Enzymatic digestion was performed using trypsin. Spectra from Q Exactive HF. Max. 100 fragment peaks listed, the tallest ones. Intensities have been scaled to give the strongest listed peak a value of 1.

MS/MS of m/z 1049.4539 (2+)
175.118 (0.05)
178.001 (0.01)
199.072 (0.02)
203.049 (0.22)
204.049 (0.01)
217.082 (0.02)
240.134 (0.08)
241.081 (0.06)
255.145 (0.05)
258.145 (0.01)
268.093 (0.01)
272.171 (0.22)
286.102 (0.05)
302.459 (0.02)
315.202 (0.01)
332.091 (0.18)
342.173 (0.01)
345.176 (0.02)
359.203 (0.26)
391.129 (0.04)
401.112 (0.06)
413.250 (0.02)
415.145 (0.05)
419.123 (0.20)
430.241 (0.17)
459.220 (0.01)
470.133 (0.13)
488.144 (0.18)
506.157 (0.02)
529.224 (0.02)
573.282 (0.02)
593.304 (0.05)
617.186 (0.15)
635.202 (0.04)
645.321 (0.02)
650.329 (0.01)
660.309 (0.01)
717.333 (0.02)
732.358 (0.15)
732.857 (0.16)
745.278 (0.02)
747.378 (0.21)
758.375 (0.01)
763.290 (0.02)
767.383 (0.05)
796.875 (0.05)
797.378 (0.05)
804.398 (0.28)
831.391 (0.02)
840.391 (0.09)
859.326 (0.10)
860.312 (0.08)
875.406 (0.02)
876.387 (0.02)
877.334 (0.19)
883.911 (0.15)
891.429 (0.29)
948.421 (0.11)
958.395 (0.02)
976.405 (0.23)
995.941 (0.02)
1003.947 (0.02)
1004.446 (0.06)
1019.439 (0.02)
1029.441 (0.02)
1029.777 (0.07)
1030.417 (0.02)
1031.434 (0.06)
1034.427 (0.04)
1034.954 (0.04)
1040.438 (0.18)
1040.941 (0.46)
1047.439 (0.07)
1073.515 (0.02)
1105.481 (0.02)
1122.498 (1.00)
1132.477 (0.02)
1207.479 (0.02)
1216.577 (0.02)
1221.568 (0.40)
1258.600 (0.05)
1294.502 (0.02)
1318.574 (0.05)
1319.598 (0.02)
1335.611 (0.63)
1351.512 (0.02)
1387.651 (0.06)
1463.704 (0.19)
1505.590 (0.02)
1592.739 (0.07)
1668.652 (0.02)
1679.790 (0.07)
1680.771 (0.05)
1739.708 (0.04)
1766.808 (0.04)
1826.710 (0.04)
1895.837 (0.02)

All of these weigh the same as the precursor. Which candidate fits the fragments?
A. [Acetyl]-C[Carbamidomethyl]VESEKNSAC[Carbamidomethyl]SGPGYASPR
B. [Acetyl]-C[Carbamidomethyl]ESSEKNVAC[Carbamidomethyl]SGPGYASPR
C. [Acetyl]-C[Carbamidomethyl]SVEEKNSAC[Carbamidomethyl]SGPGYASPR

Answer: B
Matching the b and y ions to the spectrum gives 22 for A, 38 for B and 22 for C.

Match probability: 99%
Fragment ions: y1 (175.12); ES-H2O internal (199.07); b1 (203.05); ES internal (217.08); EK-H2O internal (240.13); y2-NH3 (255.15); EK internal (258.15); y2 (272.17); b2 (332.09); y3-NH3 (342.17); SEK internal (345.18); y3 (359.20); a3 (391.13); b3-H2O (401.11); KNVA internal (413.25); b3 (419.12); y4 (430.24); SEKN internal (459.22); b4-H2O (488.14); b4 (506.16); y5 (593.30); b5-H2O (617.19); b5 (635.20); y6 (650.33); y14++ (732.36); y14++ 13C (732.86); b6-H2O (745.28); y7 (747.38); b6 (763.29); y15++ (796.88); y15++ 13C (797.38); y8 (804.40); y16-H2O++ (831.39); y16++ (840.39); b7-H2O (859.33); b7-NH3 (860.31); y17-NH3++ (875.41); b7 (877.33); y17++ (883.91); y9 (891.43); y18++ (948.42); b8-H2O (958.40); b8 (976.41); a9 (1019.44); b9-H2O (1029.44); b9-NH3 (1030.42); y10-NH3 (1034.43); parent-H2O++ (1040.44); parent-NH3++ (1040.94); b9 (1047.44); y11-NH3 (1105.48); y11 (1122.50); b10 (1207.48); y12 (1221.57); b11 (1294.50); y13-NH3 (1318.57); y13 (1335.61); b12 (1351.51); y14 (1463.70); b14 (1505.59); y15 (1592.74); b15 (1668.65); y16 (1679.79); b16 (1739.71); y17 (1766.81); b17 (1826.71); y18 (1895.84)